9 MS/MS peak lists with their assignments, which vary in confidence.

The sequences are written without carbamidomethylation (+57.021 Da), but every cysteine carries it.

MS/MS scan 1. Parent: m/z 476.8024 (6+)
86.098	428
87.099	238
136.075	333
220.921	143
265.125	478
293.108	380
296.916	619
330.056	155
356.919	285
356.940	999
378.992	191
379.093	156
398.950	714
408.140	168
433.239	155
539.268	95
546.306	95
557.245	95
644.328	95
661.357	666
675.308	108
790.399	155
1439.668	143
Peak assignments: -
Possible identities: unidentified

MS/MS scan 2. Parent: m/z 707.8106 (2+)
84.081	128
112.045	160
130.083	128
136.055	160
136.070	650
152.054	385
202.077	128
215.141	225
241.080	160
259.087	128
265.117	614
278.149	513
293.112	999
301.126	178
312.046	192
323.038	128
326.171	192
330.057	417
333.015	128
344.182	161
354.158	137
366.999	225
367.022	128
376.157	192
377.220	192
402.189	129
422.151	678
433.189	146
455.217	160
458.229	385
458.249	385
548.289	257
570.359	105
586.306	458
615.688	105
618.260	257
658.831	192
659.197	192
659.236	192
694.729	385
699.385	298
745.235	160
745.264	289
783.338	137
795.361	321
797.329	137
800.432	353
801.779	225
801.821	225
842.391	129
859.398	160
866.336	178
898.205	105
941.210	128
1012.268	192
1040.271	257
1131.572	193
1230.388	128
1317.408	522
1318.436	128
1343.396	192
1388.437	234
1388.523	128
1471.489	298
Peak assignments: 458.229 [y4], 586.306 [y5 +Q], 699.385 [y6 +I], 800.432 [y7 +T], 618.260 [b6-H3PO4], 859.398 [b8-H3PO4]
Possible identities:
* GQDS(ph)FTIQPGER, 0.60

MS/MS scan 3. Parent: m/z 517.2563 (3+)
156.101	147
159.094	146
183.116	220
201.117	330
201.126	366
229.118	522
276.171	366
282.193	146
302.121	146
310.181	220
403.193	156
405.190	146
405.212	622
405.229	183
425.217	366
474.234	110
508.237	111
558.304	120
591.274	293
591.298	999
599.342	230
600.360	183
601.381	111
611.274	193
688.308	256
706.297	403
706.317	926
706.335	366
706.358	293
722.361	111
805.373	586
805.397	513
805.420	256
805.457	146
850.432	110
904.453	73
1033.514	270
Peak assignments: -
Possible identities: not identified

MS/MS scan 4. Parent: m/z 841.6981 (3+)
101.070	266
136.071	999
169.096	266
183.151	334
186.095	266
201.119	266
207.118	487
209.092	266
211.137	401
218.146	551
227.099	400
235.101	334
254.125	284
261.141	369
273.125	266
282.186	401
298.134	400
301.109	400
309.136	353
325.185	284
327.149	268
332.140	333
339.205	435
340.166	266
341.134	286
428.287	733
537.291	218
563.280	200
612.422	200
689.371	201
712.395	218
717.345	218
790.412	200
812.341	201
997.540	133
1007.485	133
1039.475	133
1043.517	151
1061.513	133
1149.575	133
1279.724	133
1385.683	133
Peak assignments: -
Possible identities: unknown

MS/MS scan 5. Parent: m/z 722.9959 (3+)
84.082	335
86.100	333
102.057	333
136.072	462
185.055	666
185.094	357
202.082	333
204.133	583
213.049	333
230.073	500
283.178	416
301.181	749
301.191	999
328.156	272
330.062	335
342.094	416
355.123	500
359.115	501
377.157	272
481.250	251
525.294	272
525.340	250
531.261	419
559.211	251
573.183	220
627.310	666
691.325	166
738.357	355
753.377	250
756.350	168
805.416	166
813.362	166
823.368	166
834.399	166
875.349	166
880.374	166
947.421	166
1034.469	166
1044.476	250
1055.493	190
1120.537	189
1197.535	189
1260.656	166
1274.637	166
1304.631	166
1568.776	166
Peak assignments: -
Possible identities: no confident match

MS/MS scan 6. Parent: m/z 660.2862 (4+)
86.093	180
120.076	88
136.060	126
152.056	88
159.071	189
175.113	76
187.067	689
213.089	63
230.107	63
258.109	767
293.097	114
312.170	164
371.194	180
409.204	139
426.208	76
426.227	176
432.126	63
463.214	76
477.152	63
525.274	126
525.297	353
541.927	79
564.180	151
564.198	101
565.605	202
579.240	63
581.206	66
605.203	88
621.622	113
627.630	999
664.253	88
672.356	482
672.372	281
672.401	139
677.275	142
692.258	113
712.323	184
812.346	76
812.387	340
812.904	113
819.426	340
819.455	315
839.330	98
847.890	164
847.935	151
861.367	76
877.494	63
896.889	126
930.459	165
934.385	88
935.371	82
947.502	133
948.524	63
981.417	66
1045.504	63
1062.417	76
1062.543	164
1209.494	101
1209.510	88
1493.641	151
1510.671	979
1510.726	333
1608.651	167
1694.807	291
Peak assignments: -
Possible identities: unassigned

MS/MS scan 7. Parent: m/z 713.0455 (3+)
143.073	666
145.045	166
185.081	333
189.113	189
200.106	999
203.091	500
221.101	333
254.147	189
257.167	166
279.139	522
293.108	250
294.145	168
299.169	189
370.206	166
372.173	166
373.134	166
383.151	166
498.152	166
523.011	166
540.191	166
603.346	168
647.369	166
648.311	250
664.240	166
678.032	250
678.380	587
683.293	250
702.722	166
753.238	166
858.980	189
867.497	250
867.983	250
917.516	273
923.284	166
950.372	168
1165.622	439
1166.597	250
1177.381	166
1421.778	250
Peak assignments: -
Possible identities: none found

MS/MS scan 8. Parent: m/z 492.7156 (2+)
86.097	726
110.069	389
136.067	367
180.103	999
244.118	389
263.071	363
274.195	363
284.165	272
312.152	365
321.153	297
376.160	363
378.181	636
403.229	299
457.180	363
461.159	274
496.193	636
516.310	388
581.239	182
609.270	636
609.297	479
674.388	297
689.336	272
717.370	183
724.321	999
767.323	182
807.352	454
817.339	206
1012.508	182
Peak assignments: -
Possible identities: no reliable match

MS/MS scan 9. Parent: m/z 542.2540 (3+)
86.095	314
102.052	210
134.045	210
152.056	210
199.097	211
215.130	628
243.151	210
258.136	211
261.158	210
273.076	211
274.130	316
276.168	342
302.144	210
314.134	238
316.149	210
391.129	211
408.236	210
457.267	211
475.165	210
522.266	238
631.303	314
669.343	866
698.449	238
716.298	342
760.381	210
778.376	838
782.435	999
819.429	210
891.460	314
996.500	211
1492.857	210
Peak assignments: -
Possible identities: not identified

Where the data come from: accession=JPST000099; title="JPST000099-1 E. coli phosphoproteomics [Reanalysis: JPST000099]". The sample was sourced from Escherichia coli. The protein sample was treated with trypsin for digestion. The mass spectrometer was TripleTOF 5600.